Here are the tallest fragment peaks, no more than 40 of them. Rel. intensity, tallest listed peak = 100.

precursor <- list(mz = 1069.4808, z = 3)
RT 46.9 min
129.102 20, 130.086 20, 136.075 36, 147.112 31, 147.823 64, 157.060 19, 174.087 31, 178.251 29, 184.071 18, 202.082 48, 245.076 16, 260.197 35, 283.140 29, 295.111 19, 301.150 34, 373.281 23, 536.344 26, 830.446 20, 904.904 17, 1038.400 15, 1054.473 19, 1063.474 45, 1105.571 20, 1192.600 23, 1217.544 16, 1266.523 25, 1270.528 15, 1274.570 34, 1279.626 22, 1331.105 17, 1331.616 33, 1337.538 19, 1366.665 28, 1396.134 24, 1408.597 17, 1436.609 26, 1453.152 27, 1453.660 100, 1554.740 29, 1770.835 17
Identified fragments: 147.11: y1 +K; 1396.13: y25++; 1453.66: b26++; 129.10: y1-H2O; 130.09: y1-NH3; 1063.47: precursor-H2O+++; 136.08: Y immonium
Peptide call: QSVTISC(+57.02)TGTSSDVGGYNYVSWYQQHPGK (0.30); alternatively SSTSWNDMKPSQSFMTSQLDANNMEELK (0.25)
More than one peptide fits the precursor and some of the fragments.

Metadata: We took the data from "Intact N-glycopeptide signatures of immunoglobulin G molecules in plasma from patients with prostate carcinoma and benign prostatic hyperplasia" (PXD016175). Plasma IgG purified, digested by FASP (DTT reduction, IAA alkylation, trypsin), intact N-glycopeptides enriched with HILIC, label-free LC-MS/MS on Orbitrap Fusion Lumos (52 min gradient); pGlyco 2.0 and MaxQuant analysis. The sample: organism: Homo sapiens; material: blood plasma, purified IgG; clinical group: prostate carcinoma; extract: HILIC N-glycopeptide enrichment. Cleaved with trypsin. Instrument: Orbitrap Fusion Lumos; fragmentation: HCD.